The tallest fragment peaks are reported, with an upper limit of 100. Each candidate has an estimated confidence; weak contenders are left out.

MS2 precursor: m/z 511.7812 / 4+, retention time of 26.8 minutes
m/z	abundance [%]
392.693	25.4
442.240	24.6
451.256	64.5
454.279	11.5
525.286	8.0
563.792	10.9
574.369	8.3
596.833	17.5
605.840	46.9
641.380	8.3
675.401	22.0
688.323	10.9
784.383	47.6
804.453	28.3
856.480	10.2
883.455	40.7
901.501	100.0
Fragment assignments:
b8: 901.50
b8(2+): 451.26
b8-18(2+): 442.24
b10-17(2+): 563.79
Potential peptides:
* VVNIGFDRNQVVDSLVNR, probability 35%
Neutral mass: 2043.096 Da

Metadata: The biological source of the sample is Arabidopsis thaliana. Sample details: material: rosette leaf, StrepTactin affinity eluate. The proteins underwent trypsin digestion. Measurements were performed with Q Exactive as the instrument.